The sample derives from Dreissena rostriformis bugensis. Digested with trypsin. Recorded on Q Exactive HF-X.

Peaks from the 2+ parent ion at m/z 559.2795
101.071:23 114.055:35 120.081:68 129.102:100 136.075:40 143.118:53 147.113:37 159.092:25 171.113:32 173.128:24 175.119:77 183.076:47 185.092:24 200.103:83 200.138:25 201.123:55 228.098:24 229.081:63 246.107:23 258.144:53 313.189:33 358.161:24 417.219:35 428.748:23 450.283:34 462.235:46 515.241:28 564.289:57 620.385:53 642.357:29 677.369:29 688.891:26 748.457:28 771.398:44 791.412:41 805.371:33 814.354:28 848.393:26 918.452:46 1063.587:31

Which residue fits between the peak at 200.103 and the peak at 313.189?
Peak-to-peak difference 113.086; matches leucine or isoleucine (L/I), residue mass 113.084.

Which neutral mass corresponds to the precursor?
1116.544 Da, which is the difference m/z − 1.00728 multiplied by 2.

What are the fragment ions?
* 147.113 = y1
* 462.235 = y3
* 805.371 = y6
* 918.452 = y7
* 200.103 = b2
* 313.189 = b3
* 129.102 = y1-H2O
* 258.144 = y2-H2O
* 183.076 = b2-NH3
* 358.161 = LED internal
* 101.071 = immonium Q
* 159.092 = immonium W

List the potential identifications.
{"AQLEDVWEK": "99%"}

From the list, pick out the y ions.
y1, y3, y6 and y7.

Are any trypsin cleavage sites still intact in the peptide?
None.

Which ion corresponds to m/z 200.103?
m/z 200.103 is due to b2, that is, the first 2 residues (AQ), charge 1+.